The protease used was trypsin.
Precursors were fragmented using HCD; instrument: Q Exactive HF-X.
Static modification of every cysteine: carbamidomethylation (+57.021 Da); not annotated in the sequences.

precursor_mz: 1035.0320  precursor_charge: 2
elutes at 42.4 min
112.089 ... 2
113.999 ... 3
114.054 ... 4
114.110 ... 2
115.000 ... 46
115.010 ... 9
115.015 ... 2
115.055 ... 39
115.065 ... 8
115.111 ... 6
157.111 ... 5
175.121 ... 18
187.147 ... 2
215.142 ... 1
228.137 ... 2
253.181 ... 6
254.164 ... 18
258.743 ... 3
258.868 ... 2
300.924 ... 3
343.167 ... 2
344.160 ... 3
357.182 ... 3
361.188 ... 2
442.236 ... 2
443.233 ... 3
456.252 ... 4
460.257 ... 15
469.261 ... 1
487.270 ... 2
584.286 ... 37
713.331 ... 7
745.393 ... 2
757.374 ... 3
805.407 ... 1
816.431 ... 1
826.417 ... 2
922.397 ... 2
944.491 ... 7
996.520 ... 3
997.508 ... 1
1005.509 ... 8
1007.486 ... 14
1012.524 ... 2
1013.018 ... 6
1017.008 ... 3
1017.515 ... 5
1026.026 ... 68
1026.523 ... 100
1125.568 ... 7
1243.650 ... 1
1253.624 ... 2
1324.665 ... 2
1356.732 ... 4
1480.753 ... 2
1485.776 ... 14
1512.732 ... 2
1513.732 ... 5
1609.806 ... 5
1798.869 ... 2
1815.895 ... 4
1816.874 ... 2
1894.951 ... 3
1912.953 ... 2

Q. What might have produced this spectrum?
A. RPNTDELGLEQAGVEVGER
Certainty: 99%

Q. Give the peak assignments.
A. 112.089 [imm(R-NH3)] | 157.111 [y1-H2O] | 175.121 [y1] | 228.137 [internal-AGV] | 254.164 [b2] | 344.160 [y3-NH3] | 357.182 [internal-AGVE] | 361.188 [y3] | 442.236 [internal-LEQA] | 443.233 [y4-NH3] | 460.257 [y4] | 469.261 [b4] | 584.286 [b5] | 713.331 [b6] | 745.393 [y7] | 805.407 [b15++] | 816.431 [y8] | 826.417 [b7] | 944.491 [y9] | 996.520 [b9] | 1026.026 [precursor-H2O++] | 1026.523 [precursor-NH3++] | 1125.568 [b10] | 1243.650 [y12] | 1253.624 [b11] | 1324.665 [b12] | 1356.732 [y13] | 1480.753 [b14] | 1485.776 [y14] | 1609.806 [b15] | 1798.869 [y17-NH3] | 1815.895 [y17] | 1894.951 [b18] | 1912.953 [y18]

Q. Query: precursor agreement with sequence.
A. The expected m/z is 1035.0165, making the error +14.9 ppm.

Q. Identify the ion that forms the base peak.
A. m/z 1026.523 is identified as precursor-NH3++, representing the whole peptide after loss of ammonia.